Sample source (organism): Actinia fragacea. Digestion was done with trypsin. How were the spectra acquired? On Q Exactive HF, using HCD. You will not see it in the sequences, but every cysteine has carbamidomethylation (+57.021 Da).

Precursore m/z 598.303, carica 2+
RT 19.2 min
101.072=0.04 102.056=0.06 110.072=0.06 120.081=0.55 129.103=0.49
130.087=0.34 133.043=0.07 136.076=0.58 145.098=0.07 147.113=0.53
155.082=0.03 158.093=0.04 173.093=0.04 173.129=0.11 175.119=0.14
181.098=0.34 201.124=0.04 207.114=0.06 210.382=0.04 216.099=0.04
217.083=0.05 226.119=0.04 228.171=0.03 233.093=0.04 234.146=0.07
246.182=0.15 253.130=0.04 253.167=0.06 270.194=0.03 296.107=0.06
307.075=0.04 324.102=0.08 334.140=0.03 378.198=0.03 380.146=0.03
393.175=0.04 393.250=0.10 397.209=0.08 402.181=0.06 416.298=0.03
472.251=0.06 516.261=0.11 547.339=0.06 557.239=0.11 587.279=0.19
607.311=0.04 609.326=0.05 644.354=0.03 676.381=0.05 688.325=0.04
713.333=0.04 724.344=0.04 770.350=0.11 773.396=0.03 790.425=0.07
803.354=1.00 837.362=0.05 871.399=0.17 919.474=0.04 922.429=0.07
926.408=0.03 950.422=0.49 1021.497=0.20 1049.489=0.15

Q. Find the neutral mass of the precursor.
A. 1194.591 Da = 2 × (m/z − 1.00728).

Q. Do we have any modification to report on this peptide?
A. No, there is none to report.

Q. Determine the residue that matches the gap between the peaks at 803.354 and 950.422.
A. Delta = 147.068; match: phenylalanine (F) (residue mass 147.068).

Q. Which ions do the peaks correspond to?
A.
ion	m/z
y1 +K	147.113
y2 +V	246.182
y3 +F	393.250
y5 +TD	609.326
y8 +SDD	926.408
b2 +IR	270.194
b4 +SD	472.251
b5 +D	587.279
b6 +T	688.325
b7 +D	803.354
b7^2+	402.181
b8 +F	950.422
b9 +V	1049.489
y1-H2O	129.103
y1-NH3	130.087
y2-H2O	228.171
b2-NH3	253.167
b7-H2O^2+	393.175
a8	922.429
a9	1021.497
int DT	217.083
imm. F	120.081

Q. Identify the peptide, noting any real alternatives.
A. IRSDDTDFVK
Match confidence: 0.99

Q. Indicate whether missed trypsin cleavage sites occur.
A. Yes; the enzyme missed 1, after R2.

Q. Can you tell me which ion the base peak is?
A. The peak at m/z 803.354 is assigned to b7, which represents the first 7 residues (IRSDDTD), charge 1+.

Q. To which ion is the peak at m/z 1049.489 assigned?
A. The annotation at m/z 1049.489 is b9, which stands for the first 9 residues (IRSDDTDFV), charge 1+.

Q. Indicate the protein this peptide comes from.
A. Uncharacterized protein LOC116288480 isoform X1 (LOC116288480, A0A6P8H6L8, Actinia tenebrosa), residues 49 to 58.